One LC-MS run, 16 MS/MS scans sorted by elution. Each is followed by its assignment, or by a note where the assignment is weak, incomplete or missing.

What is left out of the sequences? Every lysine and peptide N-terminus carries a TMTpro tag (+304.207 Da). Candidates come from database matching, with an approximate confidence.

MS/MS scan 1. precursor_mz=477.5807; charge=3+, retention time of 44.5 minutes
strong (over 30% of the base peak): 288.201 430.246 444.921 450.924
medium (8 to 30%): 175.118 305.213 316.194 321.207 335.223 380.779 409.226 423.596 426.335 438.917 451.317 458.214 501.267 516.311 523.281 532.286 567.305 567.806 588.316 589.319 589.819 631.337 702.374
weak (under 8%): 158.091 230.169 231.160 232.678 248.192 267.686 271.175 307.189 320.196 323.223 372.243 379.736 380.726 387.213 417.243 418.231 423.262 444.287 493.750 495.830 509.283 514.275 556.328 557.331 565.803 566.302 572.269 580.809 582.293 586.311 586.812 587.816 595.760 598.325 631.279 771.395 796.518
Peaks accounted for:
175.118 → y1+ +R
288.201 → y2+ +I
417.243 → y3+ +E
516.311 → y4+ +V
631.337 → y5+ +D
702.374 → y6+ +A
231.160 → b1++ +R
458.214 → b5++
572.269 → b7++ +VE
158.091 → y1-NH3+
271.175 → y2-NH3+
771.395 → y7-H3PO4+
316.194 → b3-H3PO4++
409.226 → b5-H3PO4++
523.281 → b7-H3PO4++
444.921 → p-H3PO4+++
305.213 → intact tag
Proposed sequence: RTS(+79.97)ADVEIR
Certainty: fairly high
Also possible: RT(+79.97)SADVEIR - very low
These differ only in where the modification sits.
Cleavages seen: 7 of 8
Precursor neutral mass: 1429.720 Da

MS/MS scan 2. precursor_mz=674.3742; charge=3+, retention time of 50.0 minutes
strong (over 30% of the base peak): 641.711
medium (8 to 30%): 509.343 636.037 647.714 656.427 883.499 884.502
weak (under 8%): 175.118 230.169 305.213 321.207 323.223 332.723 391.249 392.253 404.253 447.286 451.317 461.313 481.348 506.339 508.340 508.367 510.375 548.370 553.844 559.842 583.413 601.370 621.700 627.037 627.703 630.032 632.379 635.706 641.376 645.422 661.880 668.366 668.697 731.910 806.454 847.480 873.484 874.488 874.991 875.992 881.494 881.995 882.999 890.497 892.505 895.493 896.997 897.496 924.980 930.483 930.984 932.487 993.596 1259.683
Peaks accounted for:
175.118 → y1+ +R
332.723 → y3++ +GK
993.596 → y6+ +VTE
553.844 → y7++ +I
661.880 → y9++ +SE
461.313 → b1+ +R
731.910 → y11-H3PO4++
601.370 → b3-H3PO4+
1259.683 → b9-H3PO4+
641.711 → p-H3PO4+++
668.366 → p-H2O+++
668.697 → p-NH3+++
305.213 → intact tag
Proposed sequence: RAS(+79.97)SEIVTEGKR
Certainty: low
Precursor neutral mass: 2020.101 Da

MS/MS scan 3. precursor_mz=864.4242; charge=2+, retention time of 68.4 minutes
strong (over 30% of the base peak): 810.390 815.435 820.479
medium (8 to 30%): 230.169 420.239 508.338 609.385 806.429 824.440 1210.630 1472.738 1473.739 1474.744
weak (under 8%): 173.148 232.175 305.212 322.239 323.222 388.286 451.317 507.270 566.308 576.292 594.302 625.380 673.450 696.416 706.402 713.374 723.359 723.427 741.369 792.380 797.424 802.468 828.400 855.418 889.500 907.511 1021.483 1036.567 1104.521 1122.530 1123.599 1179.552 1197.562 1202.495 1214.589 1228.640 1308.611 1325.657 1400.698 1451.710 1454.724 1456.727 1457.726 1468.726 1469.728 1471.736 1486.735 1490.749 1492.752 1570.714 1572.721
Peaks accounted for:
451.317 → y1+ +K
508.338 → y2+ +G
609.385 → y3+ +T
723.427 → y4+ +N
820.479 → y5+ +P
1308.611 → y9+
420.239 → b1+ +D
507.270 → b2+ +S
594.302 → b3+ +S
741.369 → b4+ +F
706.402 → y4-NH3+
802.468 → y5-H2O+
889.500 → y6-H3PO4+
1036.567 → y7-H3PO4+
1123.599 → y8-H3PO4+
1210.630 → y9-H3PO4+
576.292 → b3-H2O+
723.359 → b4-H2O+
810.390 → b5-H3PO4+
1021.483 → b7-H3PO4+
1122.530 → b8-H3PO4+
1202.495 → b8-H2O+
1179.552 → b9-H3PO4+
566.308 → a3+
713.374 → a4+
815.435 → p-H3PO4++
855.418 → p-H2O++
305.212 → intact tag
Proposed sequence: DSSFS(+79.97)PNTGK
Certainty: high
Cleavages seen: 9 of 9
Precursor neutral mass: 1726.834 Da

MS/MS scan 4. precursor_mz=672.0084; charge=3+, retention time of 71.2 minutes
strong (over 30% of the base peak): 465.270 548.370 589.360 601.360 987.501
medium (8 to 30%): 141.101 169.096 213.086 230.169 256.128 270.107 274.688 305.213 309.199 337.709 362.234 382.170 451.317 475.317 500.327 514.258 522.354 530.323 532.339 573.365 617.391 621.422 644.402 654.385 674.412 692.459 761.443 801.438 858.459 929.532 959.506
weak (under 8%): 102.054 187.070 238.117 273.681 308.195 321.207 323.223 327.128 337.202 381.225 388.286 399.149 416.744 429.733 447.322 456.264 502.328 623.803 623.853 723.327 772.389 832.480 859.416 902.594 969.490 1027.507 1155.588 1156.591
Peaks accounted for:
451.317 → y1+ +K
548.370 → y2+ +P
274.688 → y2++
772.389 → y4+ +GS(+79.97)
859.416 → y5+ +S
1027.507 → y7+ +PA
514.258 → y7++
362.234 → b1+ +G
475.317 → b2+ +L
532.339 → b3+ +G
589.360 → b4+ +G
801.438 → b6+ +PD
858.459 → b7+ +G
987.501 → b8+ +E
1155.588 → b10+ +PA
617.391 → y3-H3PO4+
309.199 → y3-H3PO4++
674.412 → y4-H3PO4+
337.709 → y4-H3PO4++
761.443 → y5-H3PO4+
381.225 → y5-H3PO4++
832.480 → y6-H3PO4+
416.744 → y6-H3PO4++
929.532 → y7-H3PO4+
465.270 → y7-H3PO4++
969.490 → b8-H2O+
447.322 → a2+
959.506 → a8+
141.101 → int. PA-CO
169.096 → int. PA
187.070 → int. GE
213.086 → int. PD
238.117 → int. PAS-H2O
256.128 → int. PAS
270.107 → int. GPD
327.128 → int. GGPD
399.149 → int. PDGE
102.054 → immonium E
305.213 → intact tag
1156.591 → b10+ isotope
Proposed sequence: GLGGPDGEPASGS(+79.97)PK
Certainty: high
Cleavages seen: 11 of 14
Precursor neutral mass: 2013.003 Da

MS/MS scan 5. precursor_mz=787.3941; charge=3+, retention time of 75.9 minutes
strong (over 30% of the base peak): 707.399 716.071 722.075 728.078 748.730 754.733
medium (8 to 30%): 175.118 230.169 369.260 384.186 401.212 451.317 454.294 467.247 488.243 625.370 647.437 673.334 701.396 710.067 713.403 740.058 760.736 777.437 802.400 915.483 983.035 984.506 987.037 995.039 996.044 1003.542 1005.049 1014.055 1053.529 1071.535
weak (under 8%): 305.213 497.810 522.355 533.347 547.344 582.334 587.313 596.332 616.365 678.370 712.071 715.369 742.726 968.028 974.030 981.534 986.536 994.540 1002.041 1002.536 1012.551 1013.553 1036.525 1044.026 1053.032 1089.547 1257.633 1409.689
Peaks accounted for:
175.118 → y1+ +R
401.212 → y3+ +PE
488.243 → y4+ +S
587.313 → y5+ +V
715.369 → y6+ +Q
802.400 → y7+ +S
915.483 → y8+ +I
369.260 → b1++ +K
596.332 → b5++
384.186 → y3-NH3+
984.506 → y9-H3PO4+
1071.535 → y10-H3PO4+
1257.633 → y12-H3PO4+
454.294 → b3-H3PO4++
497.810 → b4-H3PO4++
547.344 → b5-H3PO4++
754.733 → p-H3PO4+++
305.213 → intact tag
Proposed sequence: KTS(+79.97)SVSS(+79.97)ISQVSPER
Certainty: medium
Also possible: KT(+79.97)SSVSS(+79.97)ISQVSPER - very low; KTS(+79.97)SVS(+79.97)SISQVSPER - very low
These differ only in where the modification sits.
Precursor neutral mass: 2359.160 Da

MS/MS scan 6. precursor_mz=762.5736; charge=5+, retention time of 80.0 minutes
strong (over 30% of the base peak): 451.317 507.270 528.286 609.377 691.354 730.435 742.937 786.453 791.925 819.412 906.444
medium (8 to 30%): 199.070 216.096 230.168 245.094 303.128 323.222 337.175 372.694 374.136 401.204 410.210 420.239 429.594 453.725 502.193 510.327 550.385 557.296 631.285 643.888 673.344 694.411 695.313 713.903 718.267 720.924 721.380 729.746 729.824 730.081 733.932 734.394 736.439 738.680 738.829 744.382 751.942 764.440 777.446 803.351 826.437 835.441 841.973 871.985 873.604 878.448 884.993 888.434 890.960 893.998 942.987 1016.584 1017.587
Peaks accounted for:
451.317 → y1+ +K
510.327 → y6++
609.377 → y8++ +PT
791.925 → y11++ +PTS(+79.97)
528.286 → y11+++
835.441 → y12++ +S
557.296 → y12+++
942.987 → y14++ +SQ
420.239 → b1+ +D
507.270 → b2+ +S
691.354 → b4+ +PS
819.412 → b6+ +AG
906.444 → b7+ +S
643.888 → y9-H3PO4++
694.411 → y10-H3PO4++
734.394 → y10-H2O++
742.937 → y11-H3PO4++
786.453 → y12-H3PO4++
826.437 → y12-H2O++
890.960 → y13-NH3++
893.998 → y14-H3PO4++
673.344 → b4-H2O+
744.382 → b5-H2O+
888.434 → b7-H2O+
878.448 → a7+
216.096 → int. QS
245.094 → int. PM(+15.99)
303.128 → int. SQS
374.136 → int. PM(+15.99)E
502.193 → int. PM(+15.99)EQ
718.267 → int. PM(+15.99)EQSE
Proposed sequence: DSPSAGSPM(+15.99)EQSESTLSQSPTS(+79.97)PTTRPTLK
Certainty: fairly high
Cleavages seen: 11 of 29
Precursor neutral mass: 3807.832 Da

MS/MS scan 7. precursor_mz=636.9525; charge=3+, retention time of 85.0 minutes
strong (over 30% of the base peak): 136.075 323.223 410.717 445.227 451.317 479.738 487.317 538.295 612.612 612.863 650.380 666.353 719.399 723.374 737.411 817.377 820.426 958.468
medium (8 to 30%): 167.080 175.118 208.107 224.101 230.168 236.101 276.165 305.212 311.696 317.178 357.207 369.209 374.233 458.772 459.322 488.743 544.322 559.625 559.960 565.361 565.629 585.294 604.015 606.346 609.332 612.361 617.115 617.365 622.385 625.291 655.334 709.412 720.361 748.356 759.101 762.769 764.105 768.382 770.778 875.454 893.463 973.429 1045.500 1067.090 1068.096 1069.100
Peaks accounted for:
175.118 → y1+ +R
276.165 → y2+ +T
538.295 → y4+ +YV
609.332 → y5+ +A
666.353 → y6+ +G
723.374 → y7+ +G
820.426 → y8+ +P
410.717 → y8++
585.294 → b2+ +S(+79.97)L
748.356 → b3+ +Y
445.227 → y9-H3PO4++
488.743 → y10-H3PO4++
487.317 → b2-H3PO4+
650.380 → b3-H3PO4+
737.411 → b4-H3PO4+
817.377 → b4-H2O+
720.361 → a3+
136.075 → immonium Y
305.212 → intact tag
Proposed sequence: S(+79.97)LYSSS(+79.97)PGGAYVTR
Certainty: fairly high
Cleavages seen: 9 of 13
Precursor neutral mass: 1907.836 Da

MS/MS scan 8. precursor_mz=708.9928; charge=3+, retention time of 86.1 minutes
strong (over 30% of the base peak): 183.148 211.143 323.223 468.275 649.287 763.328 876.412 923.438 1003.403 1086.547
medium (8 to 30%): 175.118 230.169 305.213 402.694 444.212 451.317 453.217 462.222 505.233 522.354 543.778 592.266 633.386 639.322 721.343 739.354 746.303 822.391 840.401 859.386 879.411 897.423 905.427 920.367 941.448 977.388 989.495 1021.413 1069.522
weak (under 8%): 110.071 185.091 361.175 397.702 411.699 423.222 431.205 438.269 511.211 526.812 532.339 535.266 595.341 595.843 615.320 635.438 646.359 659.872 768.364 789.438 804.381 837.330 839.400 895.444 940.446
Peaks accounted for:
175.118 → y1+ +R
505.233 → y4+ +SQD
592.266 → y5+ +S
649.287 → y6+ +G
763.328 → y7+ +N
876.412 → y8+ +L
989.495 → y9+ +L
1086.547 → y10+ +P
543.778 → y10++
468.275 → b1+ +Y
837.330 → b4+ +SS(+79.97)D
746.303 → y7-NH3+
859.386 → y8-NH3+
1069.522 → y10-NH3+
535.266 → y10-NH3++
739.354 → b4-H3PO4+
840.401 → b5-H3PO4+
920.367 → b5-H2O+
941.448 → b6-H3PO4+
1021.413 → b6-H2O+
183.148 → int. PL-CO
211.143 → int. PL
438.269 → int. PLLN
305.213 → intact tag
Proposed sequence: YSS(+79.97)DTTPLLNGSSQDR
Certainty: low
Also possible: YS(+79.97)SDTTPLLNGSSQDR - low
These differ only in where the modification sits.
Precursor neutral mass: 2123.957 Da

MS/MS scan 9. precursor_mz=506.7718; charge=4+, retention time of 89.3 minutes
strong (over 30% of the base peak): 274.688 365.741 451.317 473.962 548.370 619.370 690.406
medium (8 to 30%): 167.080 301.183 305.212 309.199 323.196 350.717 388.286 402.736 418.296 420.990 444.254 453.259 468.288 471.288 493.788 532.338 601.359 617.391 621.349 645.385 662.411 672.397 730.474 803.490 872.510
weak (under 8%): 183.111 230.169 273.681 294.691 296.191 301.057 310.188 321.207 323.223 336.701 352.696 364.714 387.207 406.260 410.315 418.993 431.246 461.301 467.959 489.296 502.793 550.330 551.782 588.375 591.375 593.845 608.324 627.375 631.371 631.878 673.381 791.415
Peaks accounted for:
451.317 → y1+ +K
588.375 → y2+ +H
294.691 → y2++
551.782 → y6++
608.324 → y7++ +L
406.260 → b1+ +T
621.349 → b3+ +TN
402.736 → y4-H3PO4++
453.259 → y5-H3PO4++
502.793 → y6-H3PO4++
489.296 → b2-H2O+
791.415 → b5-H2O+
305.212 → intact tag
Proposed sequence: TTNTSLVTS(+79.97)FHK
Certainty: fairly high
Cleavages seen: 6 of 11
Precursor neutral mass: 2023.058 Da

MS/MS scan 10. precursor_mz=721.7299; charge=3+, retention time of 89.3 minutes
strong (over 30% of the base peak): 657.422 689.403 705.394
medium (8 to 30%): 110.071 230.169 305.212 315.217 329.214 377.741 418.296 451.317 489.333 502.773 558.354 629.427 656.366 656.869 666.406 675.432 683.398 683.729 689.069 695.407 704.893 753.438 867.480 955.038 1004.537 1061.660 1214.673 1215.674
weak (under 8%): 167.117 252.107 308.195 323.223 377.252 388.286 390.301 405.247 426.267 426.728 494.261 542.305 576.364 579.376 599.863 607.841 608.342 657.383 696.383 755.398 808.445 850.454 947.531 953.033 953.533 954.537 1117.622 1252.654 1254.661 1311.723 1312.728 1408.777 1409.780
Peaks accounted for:
451.317 → y1+ +K
579.376 → y2+ +Q
666.406 → y3+ +S
753.438 → y4+ +S
867.480 → y5+ +N
1004.537 → y6+ +H
502.773 → y6++
1117.622 → y7+ +L
1214.673 → y8+ +P
607.841 → y8++
1311.723 → y9+ +P
656.366 → y9++
1408.777 → y10+ +P
704.893 → y10++
418.296 → b1+ +I
489.333 → b2+ +A
755.398 → b4+ +S(+79.97)V
850.454 → y5-NH3+
494.261 → y6-NH3++
696.383 → y10-NH3++
558.354 → b3-H3PO4+
657.422 → b4-H3PO4+
1061.660 → b8-H3PO4+
599.863 → b9-H3PO4++
390.301 → a1+
689.069 → p-H3PO4+++
252.107 → int. HN
308.195 → int. PPL
405.247 → int. PPPL
542.305 → int. PPPLH
110.071 → immonium H
305.212 → intact tag
608.342 → y8++ isotope
656.869 → y9++ isotope
705.394 → y10++ isotope
1215.674 → y8+ isotope
1312.728 → y9+ isotope
1409.780 → y10+ isotope
Proposed sequence: IAS(+79.97)VPPPLHNSSQK
Certainty: fairly high
Cleavages seen: 12 of 13
Precursor neutral mass: 2162.168 Da

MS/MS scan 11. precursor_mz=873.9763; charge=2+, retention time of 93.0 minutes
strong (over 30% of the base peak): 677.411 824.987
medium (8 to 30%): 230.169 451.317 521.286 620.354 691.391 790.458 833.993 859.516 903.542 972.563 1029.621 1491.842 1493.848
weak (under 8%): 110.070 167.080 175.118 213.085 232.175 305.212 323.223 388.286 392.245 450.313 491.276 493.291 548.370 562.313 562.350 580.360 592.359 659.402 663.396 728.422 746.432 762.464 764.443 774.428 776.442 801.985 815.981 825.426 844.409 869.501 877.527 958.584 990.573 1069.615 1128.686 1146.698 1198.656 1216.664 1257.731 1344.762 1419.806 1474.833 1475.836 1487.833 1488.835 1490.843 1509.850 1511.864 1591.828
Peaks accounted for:
451.317 → y1+ +K
580.360 → y2+ +E
677.411 → y3+ +P
844.409 → y4+ +S(+79.97)
392.245 → b1+ +S
521.286 → b2+ +E
620.354 → b3+ +V
691.391 → b4+ +A
790.458 → b5+ +V
903.542 → b6+ +L
562.350 → y2-H2O+
659.402 → y3-H2O+
746.432 → y4-H3PO4+
859.516 → y5-H3PO4+
958.584 → y6-H3PO4+
1029.621 → y7-H3PO4+
1128.686 → y8-H3PO4+
1257.731 → y9-H3PO4+
972.563 → b7-H3PO4+
1069.615 → b8-H3PO4+
1198.656 → b9-H3PO4+
493.291 → a2+
592.359 → a3+
663.396 → a4+
762.464 → a5+
824.987 → p-H3PO4++
305.212 → intact tag
Proposed sequence: SEVAVLS(+79.97)PEK
Certainty: high
Cleavages seen: 9 of 9
Precursor neutral mass: 1745.938 Da

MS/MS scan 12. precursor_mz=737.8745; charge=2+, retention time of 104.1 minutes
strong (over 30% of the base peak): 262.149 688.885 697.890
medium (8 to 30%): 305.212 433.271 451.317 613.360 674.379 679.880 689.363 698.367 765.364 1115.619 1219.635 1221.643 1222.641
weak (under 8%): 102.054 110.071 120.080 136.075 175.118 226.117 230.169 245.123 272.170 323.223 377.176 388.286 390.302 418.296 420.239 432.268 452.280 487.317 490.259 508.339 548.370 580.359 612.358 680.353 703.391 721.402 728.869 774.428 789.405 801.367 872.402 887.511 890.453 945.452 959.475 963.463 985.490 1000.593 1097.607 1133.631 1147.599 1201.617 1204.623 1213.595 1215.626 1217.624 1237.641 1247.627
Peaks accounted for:
175.118 → y1+ +R
262.149 → y2+ +S
377.176 → y3+ +D
490.259 → y4+ +L
674.379 → y6+ +AI
789.405 → y7+ +D
890.453 → y8+ +T
418.296 → b1+ +L
801.367 → b4+ +S(+79.97)TD
872.402 → b5+ +A
985.490 → b6+ +I
1213.595 → b8+ +LD
245.123 → y2-NH3+
959.475 → y9-H3PO4+
487.317 → b2-H3PO4+
703.391 → b4-H3PO4+
774.428 → b5-H3PO4+
887.511 → b6-H3PO4+
1000.593 → b7-H3PO4+
1115.619 → b8-H3PO4+
390.302 → a1+
688.885 → p-H3PO4++
728.869 → p-H2O++
305.212 → intact tag
Proposed sequence: LS(+79.97)TDAILDSR
Certainty: high
Cleavages seen: 9 of 9
Precursor neutral mass: 1473.734 Da

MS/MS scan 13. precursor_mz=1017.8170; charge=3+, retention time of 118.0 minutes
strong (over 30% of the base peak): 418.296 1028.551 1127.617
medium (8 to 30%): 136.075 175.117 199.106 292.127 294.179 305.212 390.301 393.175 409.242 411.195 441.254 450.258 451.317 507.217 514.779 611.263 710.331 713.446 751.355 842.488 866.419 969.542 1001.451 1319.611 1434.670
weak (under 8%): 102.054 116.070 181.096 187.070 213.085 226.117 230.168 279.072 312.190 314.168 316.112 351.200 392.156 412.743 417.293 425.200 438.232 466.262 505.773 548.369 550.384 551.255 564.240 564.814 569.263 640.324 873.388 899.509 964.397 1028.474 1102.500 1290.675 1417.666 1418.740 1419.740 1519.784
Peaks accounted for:
116.070 → y1+ +P
507.217 → y4+ +PLT(+79.97)
564.240 → y5+ +G
964.397 → y9+
418.296 → b1+ +L
713.446 → b4+ +PPT
842.488 → b5+ +E
899.509 → b6+ +G
1028.551 → b7+ +E
1127.617 → b8+ +V
1290.675 → b9+ +Y
1418.740 → b10+ +Q
1519.784 → b11+ +T
199.106 → y2-H3PO4+
279.072 → y2-H2O+
312.190 → y3-H3PO4+
392.156 → y3-H2O+
409.242 → y4-H3PO4+
466.262 → y5-H3PO4+
640.324 → y7-H3PO4+
866.419 → y9-H3PO4+
1434.670 → y16-H3PO4+
390.301 → a1+
187.070 → int. EG
226.117 → int. PGA
292.127 → int. YQ
316.112 → int. EGE
393.175 → int. YQT
411.195 → int. PGAGQ
425.200 → int. PPTE
611.263 → int. PPTEGE
102.054 → immonium E
136.075 → immonium Y
305.212 → intact tag
1419.740 → b10+ isotope
Proposed sequence: LPPTEGEVYQTPGAGQGTPESSGPLT(+79.97)P
Certainty: fairly high
Cleavages seen: 13 of 26
Precursor neutral mass: 3050.429 Da

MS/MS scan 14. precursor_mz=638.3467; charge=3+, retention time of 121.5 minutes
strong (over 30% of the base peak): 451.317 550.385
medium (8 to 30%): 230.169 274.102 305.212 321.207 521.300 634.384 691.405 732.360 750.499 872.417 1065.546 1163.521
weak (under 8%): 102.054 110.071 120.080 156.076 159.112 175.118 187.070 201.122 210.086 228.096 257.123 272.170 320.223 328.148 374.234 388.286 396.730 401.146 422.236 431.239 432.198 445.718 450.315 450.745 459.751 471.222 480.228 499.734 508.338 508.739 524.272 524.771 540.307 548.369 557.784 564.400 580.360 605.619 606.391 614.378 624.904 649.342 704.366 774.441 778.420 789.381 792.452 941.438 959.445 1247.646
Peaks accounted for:
451.317 → y1+ +K
550.385 → y2+ +V
750.499 → y4+ +LS
732.360 → b3+ +S(+79.97)FL
789.381 → b4+ +G
1163.521 → b8+
521.300 → b2-H3PO4+
634.384 → b3-H3PO4+
691.405 → b4-H3PO4+
792.452 → b5-H3PO4+
872.417 → b5-H2O+
959.445 → b6-H2O+
1065.546 → b8-H3PO4+
704.366 → a3+
187.070 → int. GE
201.122 → int. LS
274.102 → int. SGE
102.054 → immonium E
120.080 → immonium F
305.212 → intact tag
Proposed sequence: S(+79.97)FLGTSGELSVK
Certainty: high
Cleavages seen: 5 of 11
Precursor neutral mass: 1912.018 Da

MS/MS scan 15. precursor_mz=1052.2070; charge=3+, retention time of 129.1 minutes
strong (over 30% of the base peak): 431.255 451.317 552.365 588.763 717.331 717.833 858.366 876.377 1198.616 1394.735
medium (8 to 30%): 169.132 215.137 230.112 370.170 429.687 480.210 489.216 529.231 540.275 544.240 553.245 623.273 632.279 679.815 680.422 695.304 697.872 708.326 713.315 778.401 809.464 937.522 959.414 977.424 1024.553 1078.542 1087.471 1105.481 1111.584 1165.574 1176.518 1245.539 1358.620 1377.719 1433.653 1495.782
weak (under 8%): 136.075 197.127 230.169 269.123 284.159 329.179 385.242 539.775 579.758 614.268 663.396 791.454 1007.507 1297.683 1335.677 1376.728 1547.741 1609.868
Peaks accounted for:
451.317 → y1+ +K
552.365 → y2+ +T
680.422 → y3+ +Q
809.464 → y4+ +E
937.522 → y5+ +Q
1024.553 → y6+ +S
1111.584 → y7+ +S
1198.616 → y8+ +S
1297.683 → y9+ +V
1394.735 → y10+ +P
697.872 → y10++
1495.782 → y11+ +T
529.231 → b2+ +GS(+79.97)
713.315 → b4+ +PS
876.377 → b5+ +Y
977.424 → b6+ +T
1105.481 → b7+ +Q
1176.518 → b8+ +A
1433.653 → b11+ +SLG
663.396 → y3-NH3+
791.454 → y4-H2O+
1376.728 → y10-H2O+
1377.719 → y10-NH3+
431.255 → b2-H3PO4+
695.304 → b4-H2O+
778.401 → b5-H3PO4+
858.366 → b5-H2O+
959.414 → b6-H2O+
1007.507 → b7-H3PO4+
1087.471 → b7-H2O+
1078.542 → b8-H3PO4+
1165.574 → b9-H3PO4+
1245.539 → b9-H2O+
1358.620 → b10-H2O+
1335.677 → b11-H3PO4+
169.132 → int. PV-CO
197.127 → int. PV
215.137 → int. LT
230.112 → int. TQ
284.159 → int. PVS
329.179 → int. ASLG
385.242 → int. GLLT
136.075 → immonium Y
Proposed sequence: GS(+79.97)PSYTQASLGLLTPVSSSQEQTK
Certainty: high
Cleavages seen: 18 of 23
Precursor neutral mass: 3153.599 Da

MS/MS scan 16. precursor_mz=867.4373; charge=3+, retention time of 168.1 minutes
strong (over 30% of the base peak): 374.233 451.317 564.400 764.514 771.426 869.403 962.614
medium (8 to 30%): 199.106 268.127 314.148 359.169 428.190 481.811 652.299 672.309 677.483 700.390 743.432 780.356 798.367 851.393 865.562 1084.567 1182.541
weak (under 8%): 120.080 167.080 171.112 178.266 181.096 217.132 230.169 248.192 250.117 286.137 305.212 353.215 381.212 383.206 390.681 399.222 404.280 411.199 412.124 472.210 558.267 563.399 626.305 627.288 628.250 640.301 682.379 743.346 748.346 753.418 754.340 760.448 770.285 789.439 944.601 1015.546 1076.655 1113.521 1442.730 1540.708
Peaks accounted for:
451.317 → y1+ +K
564.400 → y2+ +I
677.483 → y3+ +L
764.514 → y4+ +S
865.562 → y5+ +T
962.614 → y6+ +P
481.811 → y6++
1076.655 → y7+ +N
472.210 → b1+ +S(+79.97)
798.367 → b4+ +PTQ
869.403 → b5+ +A
1113.521 → b7+ +PF
944.601 → y6-H2O+
652.299 → b3-H2O+
700.390 → b4-H3PO4+
780.356 → b4-H2O+
771.426 → b5-H3PO4+
851.393 → b5-H2O+
1015.546 → b7-H3PO4+
1182.541 → b8-H3PO4+
1540.708 → b11-H3PO4+
171.112 → int. PT-CO
181.096 → int. PT-H2O
199.106 → int. PT
268.127 → int. PTS-H2O
286.137 → int. PTS
359.169 → int. PFN
399.222 → int. PTSL
412.124 → int. PFS(+79.97)
770.285 → int. PFS(+79.97)PFN
120.080 → immonium F
305.212 → intact tag
Proposed sequence: S(+79.97)PTQAPFS(+79.97)PFNPTSLIK
Certainty: high
Cleavages seen: 11 of 16
Precursor neutral mass: 2599.290 Da

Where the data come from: Sample details: fraction: 5. Proteins were cut into peptides with trypsin. Fragmentation mode: HCD.